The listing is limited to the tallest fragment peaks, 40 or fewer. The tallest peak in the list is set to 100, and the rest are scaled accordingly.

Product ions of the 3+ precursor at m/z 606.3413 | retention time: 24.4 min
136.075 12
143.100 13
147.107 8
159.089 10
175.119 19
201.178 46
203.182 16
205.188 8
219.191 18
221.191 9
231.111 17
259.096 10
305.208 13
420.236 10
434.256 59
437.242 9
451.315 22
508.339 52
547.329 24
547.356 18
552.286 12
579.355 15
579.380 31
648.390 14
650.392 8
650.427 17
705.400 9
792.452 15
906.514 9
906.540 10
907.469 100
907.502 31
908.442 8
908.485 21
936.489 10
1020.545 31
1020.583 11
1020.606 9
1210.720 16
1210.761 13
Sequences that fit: {"[+304.2054]-EITGSDIFAAGK[+304.2054]": "confident"}
Precursor error: -9.4 ppm | Explained intensity: 45% | Bond coverage: 10 of 11 | Order not fixed by the main ion series: F8-A9
Fragment annotation: 434.256: b1, 451.315: y1, 508.339: y2, 547.329: b2, 579.380: y3, 648.390: b3, 705.400: b4, 792.452: b5, 907.469: b6, 1020.545: b7

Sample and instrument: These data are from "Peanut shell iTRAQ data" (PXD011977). The biological source of the sample is Arachis hypogaea. Conditions of this sample: run type: fraction series; material: shell; extract: high-pH reversed-phase peptide fraction; itraq channels: mixed treatment conditions. The digest was prepared with trypsin. The instrument in this experiment was TripleTOF 5600.